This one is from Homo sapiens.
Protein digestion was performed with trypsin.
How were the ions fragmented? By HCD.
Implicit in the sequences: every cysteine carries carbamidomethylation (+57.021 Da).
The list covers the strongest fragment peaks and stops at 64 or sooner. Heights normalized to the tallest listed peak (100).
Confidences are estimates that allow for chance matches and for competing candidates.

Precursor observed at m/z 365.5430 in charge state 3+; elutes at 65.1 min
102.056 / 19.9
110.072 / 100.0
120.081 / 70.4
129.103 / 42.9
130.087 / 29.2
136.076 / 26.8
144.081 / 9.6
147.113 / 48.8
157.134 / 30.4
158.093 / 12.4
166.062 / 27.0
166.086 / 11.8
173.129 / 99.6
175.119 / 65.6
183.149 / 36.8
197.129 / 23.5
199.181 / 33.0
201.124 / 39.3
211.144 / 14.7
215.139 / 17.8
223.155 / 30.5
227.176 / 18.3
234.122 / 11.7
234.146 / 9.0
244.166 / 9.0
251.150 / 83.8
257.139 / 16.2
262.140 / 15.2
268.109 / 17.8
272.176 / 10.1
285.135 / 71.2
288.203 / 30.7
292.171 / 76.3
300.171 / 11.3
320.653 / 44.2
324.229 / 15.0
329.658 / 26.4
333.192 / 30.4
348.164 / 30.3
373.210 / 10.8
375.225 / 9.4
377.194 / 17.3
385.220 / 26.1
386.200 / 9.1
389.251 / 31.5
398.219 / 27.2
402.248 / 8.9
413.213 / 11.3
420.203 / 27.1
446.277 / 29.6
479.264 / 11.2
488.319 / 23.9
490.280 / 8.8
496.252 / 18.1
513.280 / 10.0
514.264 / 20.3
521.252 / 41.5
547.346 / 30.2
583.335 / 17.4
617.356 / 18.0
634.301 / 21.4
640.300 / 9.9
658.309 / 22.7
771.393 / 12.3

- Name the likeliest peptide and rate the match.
  PLLLHTGMGR
Reliability: firm

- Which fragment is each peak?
  y1 = 175.119 | y4 = 420.203 | y5 = 521.252 | y6 = 658.309 | y6++ = 329.658 | y7 = 771.393 | y7++ = 386.200 | y9+++ = 333.192 | b2 = 211.144 | b3 = 324.229 | y1-NH3 = 158.093 | y6-H2O = 640.300 | y6-H2O++ = 320.653 | y7-H2O++ = 377.194 | y9-H2O++ = 490.280 | a2 = 183.149 | imm(H) = 110.072